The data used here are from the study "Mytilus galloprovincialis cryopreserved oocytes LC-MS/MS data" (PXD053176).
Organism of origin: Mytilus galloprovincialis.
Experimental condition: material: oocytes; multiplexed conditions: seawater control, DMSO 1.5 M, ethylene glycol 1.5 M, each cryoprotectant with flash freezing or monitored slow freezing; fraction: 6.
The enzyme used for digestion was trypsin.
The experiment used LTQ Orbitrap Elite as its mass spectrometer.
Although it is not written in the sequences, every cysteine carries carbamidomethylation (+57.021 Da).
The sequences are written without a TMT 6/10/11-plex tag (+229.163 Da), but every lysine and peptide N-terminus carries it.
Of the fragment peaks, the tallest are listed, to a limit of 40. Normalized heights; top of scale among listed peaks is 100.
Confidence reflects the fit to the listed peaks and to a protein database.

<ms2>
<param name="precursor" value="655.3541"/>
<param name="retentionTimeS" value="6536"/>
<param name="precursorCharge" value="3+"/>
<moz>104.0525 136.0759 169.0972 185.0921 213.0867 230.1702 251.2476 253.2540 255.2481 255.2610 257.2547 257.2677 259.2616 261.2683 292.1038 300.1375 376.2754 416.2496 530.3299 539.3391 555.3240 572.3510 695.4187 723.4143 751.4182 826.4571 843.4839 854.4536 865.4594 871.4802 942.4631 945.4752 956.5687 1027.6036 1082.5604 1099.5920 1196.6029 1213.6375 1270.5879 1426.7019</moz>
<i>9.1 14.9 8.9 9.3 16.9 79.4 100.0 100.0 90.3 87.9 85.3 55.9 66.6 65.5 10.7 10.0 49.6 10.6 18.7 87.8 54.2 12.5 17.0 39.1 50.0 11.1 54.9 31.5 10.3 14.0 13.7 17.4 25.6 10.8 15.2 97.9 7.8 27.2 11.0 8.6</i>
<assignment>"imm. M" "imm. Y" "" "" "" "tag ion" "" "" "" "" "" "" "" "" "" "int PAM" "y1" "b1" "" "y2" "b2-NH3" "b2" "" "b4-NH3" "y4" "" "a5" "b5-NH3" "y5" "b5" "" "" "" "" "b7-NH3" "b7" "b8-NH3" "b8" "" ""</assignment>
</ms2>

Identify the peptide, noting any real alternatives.
WRPAMIDNPDYK [0.99]

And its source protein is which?
Calnexin (MGAL_10B072032, A0A8B6F1Q0), residues 196 to 207.

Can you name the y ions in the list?
y1, y2, y4 and y5.

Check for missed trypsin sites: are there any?
Missed cleavages: none.